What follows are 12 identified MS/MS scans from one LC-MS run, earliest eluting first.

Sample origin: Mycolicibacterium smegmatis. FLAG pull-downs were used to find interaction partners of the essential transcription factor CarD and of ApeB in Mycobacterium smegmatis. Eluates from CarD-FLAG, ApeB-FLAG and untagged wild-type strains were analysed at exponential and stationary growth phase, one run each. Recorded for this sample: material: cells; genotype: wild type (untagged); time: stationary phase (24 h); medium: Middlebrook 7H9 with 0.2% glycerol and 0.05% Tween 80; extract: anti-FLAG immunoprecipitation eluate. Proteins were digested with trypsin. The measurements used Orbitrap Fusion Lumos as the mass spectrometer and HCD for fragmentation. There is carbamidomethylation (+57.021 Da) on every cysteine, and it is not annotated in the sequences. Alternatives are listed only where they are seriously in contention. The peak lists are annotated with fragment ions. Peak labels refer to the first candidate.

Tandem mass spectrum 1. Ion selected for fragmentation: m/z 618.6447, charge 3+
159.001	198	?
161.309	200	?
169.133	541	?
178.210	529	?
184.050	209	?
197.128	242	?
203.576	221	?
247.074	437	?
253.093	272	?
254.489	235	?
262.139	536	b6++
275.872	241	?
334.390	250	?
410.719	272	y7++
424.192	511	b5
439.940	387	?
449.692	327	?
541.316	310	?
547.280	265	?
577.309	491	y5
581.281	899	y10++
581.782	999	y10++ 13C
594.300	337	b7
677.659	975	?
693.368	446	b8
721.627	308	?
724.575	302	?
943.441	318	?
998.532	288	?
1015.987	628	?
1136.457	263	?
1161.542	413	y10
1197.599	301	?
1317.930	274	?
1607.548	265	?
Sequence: TGGHAVAVPEDDKGLMTR (confidence 90%)

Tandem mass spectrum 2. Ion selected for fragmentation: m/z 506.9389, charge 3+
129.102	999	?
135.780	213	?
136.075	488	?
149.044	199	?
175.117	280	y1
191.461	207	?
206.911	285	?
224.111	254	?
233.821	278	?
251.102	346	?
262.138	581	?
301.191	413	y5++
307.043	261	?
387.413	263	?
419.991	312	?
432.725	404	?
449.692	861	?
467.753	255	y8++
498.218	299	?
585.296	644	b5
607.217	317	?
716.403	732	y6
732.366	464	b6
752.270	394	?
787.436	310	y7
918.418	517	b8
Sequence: ERGLEFADVAQKR (confidence 90%)

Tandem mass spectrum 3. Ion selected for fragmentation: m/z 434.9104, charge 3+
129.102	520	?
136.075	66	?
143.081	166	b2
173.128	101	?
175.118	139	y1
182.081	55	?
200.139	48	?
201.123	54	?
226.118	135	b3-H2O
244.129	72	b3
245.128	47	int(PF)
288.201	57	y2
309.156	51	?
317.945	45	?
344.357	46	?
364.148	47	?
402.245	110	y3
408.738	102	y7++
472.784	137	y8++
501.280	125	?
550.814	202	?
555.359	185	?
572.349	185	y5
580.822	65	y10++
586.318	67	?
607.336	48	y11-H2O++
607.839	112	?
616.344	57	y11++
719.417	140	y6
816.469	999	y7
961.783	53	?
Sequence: AATDKPFGINIR (confidence 99%)

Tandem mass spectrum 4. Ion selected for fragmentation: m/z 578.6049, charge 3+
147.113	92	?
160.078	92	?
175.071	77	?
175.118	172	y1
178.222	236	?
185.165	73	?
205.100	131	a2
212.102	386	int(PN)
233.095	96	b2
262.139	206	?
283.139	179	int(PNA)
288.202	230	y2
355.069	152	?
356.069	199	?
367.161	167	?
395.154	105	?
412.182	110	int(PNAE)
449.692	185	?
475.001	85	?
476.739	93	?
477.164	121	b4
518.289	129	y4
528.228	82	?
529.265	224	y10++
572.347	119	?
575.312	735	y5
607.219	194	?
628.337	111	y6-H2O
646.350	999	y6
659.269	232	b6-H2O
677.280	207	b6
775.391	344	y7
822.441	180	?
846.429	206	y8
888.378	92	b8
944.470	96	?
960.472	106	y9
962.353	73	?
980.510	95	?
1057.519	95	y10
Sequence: MTEDSLPNAEAGTEIR (confidence 99%)

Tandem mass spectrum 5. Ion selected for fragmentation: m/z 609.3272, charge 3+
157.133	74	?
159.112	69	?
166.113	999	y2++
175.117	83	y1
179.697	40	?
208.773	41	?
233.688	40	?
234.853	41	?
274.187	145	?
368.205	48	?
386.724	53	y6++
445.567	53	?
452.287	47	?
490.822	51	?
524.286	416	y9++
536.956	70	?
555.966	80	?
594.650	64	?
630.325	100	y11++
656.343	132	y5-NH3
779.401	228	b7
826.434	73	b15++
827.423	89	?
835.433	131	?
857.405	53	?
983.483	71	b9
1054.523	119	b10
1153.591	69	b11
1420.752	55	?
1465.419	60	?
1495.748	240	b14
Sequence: (ac)-TGPRLPDGFAVQVDRR (confidence 90%)

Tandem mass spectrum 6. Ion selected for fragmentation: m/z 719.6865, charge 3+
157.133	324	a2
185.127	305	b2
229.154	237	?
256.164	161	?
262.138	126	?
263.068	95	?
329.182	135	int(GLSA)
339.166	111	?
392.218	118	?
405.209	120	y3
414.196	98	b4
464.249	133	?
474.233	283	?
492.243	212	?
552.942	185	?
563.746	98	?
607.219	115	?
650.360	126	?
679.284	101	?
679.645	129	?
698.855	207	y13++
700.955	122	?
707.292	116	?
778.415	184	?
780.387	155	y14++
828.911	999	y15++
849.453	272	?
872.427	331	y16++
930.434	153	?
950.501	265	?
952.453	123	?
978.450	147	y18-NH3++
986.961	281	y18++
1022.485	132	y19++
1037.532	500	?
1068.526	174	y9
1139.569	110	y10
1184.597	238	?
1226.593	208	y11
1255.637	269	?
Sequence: LANDSPYGLSASVFSKDTER (confidence 99%)
Probable second peptide in the scan: AIAFSTAQYQLAR (2+), giving 256.164 = b3, 650.360 = y5, 778.415 = y6, 849.453 = y7, 950.501 = y8, 1037.532 = y9, 1184.597 = y10, 1255.637 = y11

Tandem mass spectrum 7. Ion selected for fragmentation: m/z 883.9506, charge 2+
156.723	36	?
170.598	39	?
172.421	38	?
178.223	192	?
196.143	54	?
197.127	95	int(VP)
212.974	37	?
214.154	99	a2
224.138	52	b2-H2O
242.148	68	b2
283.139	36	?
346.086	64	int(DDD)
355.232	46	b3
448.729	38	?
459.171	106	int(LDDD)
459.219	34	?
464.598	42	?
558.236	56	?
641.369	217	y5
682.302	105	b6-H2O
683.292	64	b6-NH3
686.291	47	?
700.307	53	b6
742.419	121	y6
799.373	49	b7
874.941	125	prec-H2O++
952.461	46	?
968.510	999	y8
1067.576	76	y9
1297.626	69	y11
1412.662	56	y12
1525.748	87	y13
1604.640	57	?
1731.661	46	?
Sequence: QILDDDVPETPLQQR (confidence 99%)

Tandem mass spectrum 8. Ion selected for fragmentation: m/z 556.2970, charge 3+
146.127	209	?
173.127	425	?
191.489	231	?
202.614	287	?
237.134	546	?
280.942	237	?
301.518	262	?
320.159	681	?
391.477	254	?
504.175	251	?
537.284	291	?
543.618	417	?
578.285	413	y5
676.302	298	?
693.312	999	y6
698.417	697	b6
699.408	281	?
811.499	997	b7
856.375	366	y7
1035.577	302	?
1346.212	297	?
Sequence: LTIRDVLYDSQSTR (confidence 90%)

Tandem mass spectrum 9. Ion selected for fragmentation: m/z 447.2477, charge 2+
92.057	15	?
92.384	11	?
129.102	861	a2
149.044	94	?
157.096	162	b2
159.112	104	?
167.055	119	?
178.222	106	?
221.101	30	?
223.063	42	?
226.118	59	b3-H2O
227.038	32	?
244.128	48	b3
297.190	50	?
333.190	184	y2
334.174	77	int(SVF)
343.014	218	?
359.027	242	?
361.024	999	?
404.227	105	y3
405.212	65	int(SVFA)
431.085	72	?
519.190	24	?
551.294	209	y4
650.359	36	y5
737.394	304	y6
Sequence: GVSVFAWK (confidence 99%)

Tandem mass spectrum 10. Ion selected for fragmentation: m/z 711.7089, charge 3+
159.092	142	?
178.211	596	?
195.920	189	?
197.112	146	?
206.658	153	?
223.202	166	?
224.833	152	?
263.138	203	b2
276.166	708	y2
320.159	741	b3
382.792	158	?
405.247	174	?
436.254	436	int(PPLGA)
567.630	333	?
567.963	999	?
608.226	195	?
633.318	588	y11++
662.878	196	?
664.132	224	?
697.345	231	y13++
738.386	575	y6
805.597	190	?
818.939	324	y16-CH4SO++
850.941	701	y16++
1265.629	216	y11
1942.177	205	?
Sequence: VYGLPPLGAPPM(ox)SVPHLDTR (confidence 90%)

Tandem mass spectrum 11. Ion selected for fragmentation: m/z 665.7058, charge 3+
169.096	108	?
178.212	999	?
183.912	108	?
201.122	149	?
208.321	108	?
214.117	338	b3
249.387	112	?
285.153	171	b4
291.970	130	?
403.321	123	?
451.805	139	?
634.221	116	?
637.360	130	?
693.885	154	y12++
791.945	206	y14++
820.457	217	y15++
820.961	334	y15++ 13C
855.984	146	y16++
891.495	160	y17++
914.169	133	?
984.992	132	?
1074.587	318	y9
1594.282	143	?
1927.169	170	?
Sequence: AAAAAGPVAQIPEALRDFVK (confidence 90%)

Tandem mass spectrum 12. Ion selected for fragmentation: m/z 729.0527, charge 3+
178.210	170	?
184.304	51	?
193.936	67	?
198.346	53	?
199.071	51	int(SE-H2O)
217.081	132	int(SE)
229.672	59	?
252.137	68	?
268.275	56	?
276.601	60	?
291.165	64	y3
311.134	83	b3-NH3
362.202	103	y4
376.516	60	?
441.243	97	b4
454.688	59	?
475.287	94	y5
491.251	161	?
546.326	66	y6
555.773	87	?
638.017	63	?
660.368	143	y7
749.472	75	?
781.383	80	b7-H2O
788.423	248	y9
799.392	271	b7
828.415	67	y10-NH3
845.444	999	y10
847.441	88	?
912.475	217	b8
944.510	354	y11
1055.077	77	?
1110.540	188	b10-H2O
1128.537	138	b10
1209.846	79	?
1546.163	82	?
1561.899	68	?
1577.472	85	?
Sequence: QAQITQEISEIVGGANALAGSK (confidence 99%)